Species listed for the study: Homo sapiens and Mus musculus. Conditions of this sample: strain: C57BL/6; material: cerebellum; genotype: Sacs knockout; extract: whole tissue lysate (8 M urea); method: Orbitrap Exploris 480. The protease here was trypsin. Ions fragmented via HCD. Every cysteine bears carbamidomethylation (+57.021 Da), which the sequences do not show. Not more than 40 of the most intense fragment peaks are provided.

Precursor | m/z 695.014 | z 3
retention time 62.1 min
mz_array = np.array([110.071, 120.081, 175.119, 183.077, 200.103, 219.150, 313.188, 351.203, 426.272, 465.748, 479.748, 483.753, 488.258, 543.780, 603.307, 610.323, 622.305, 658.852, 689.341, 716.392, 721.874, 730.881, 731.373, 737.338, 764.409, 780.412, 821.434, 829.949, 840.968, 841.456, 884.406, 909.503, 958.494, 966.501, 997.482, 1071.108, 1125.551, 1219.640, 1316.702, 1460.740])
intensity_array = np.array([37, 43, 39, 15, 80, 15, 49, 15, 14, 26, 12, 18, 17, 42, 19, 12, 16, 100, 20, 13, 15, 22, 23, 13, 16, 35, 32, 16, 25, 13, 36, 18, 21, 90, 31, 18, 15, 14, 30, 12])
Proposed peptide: FRVFVDGHQLFDFYHR, very high, 99%
Mods: none
Monoisotopic mass: 2082.0224 Da
Share of listed intensity explained: 36%
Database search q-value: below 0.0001
Ions assigned: 120.08 [immonium F] | 543.78 [b9^2] | 175.12 [y1] | 110.07 [immonium H] | 884.41 [y6] | 821.43 [b7] | 997.48 [y7] | 731.37 [b12^2] | 958.49 [b8] | 689.34 [prec-NH3^3] | 622.31 [y4] | 764.41 [b6] | 1125.55 [y8] | 737.34 [y5] | 479.75 [b8^2]
Probably co-isolated: AQLLVVGSPGPVPHLELSDR/3 at m/z 695.39, with 200.10 [b2] | 313.19 [b3] | 426.27 [b4] | 966.50 [y8] | 1219.64 [y11] | 1316.70 [y12]